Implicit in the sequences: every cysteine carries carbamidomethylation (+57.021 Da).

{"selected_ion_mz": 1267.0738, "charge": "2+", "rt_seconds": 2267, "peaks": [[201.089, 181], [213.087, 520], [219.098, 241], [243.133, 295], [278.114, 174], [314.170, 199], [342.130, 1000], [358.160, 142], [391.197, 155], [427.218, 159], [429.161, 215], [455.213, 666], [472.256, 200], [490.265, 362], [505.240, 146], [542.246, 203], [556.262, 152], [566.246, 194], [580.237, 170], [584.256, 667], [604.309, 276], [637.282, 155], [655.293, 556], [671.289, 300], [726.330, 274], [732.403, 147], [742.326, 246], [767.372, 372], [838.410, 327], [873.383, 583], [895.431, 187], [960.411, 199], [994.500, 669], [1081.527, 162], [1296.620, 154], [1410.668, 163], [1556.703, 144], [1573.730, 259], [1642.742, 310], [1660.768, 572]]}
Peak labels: y2 (219.098), y8 (873.383), y9 (960.411), b3 (391.197), b4 (490.265), b5 (604.309), b6 (767.372), b7 (838.410), b8 (895.431), b9 (994.500), b10 (1081.527), b12 (1296.620), b13 (1410.668), b14 (1573.730), b15 (1660.768), y2-H2O (201.089), b4-H2O (472.256), b14-NH3 (1556.703), b15-H2O (1642.742), int(PD) (213.087), int(EL) (243.133), int(NY) (278.114), int(LEA) (314.170), int(PDE) (342.130), int(DEL) (358.160), int(SPDE) (429.161), int(PDEL) (455.213), int(PDELE) (584.256), int(PDELEA) (655.293)
Peptide candidates:
#1 FDKVNYAGVSTNNYSPDELEAAE (confidence 0.99)
Modified residues: none
Elemental formula: C110H161N27O42
Matched intensity: 82%
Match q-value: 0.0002
Order not shown by the fragments: F1-K3, T11-N12, P16-A21, A22-E23

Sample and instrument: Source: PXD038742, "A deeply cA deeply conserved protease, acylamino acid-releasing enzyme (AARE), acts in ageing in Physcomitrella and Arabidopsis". Experimental condition: organism: Physcomitrella patens. Protease used: trypsin. The spectra were recorded on Q Exactive.